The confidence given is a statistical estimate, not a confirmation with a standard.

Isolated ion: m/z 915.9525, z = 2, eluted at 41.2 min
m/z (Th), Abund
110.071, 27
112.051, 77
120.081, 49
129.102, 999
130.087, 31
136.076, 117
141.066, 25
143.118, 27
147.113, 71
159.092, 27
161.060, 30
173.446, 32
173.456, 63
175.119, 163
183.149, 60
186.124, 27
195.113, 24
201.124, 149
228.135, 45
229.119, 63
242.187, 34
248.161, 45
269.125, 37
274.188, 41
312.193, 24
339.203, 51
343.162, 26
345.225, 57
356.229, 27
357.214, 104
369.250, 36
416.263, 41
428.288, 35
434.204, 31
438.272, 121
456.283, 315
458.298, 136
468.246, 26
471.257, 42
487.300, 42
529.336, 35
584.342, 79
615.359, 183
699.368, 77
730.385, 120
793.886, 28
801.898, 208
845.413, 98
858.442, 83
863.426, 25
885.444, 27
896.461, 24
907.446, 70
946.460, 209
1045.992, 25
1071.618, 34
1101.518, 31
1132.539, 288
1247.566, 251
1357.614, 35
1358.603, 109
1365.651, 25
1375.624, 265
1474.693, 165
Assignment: DIKVQDWTDDQAAAVR - 99%
Modifications: none
Monoisotopic mass: 1829.8908 Da
Precursor error: -0.2 ppm
Explained intensity: 63%
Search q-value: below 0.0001
Neutral mass: 1829.890 Da
Order taken from the database: none
Ions assigned:
175.119 → y1
274.188 → y2
345.225 → y3
416.263 → y4
487.300 → y5
615.359 → y6
730.385 → y7
845.413 → y8
946.460 → y9
1132.539 → y10
1247.566 → y11
1375.624 → y12
1474.693 → y13
801.898 → y14++
858.442 → y15++
229.119 → b2
357.214 → b3
456.283 → b4
584.342 → b5
699.368 → b6
885.444 → b7
1101.518 → b9
1357.614 → y12-H2O
1358.603 → y12-NH3
339.203 → b3-H2O
438.272 → b4-H2O
201.124 → a2
428.288 → a4
907.446 → p-NH3++
228.135 → internal VQ
242.187 → internal IK
343.162 → internal VQD
356.229 → internal KVQ
471.257 → internal KVQD
159.092 → immonium W

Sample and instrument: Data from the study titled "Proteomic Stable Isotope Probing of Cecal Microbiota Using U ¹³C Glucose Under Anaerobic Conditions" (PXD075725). The sample: organism: mouse cecal microbiota; treatment: 100% U-13C glucose labelling; medium: deoxygenated M9 medium with 0.3 g/L sodium thioglycolate; setting: anaerobic incubation. Protease used: trypsin. Which instrument and fragmentation? Orbitrap Fusion Lumos and HCD.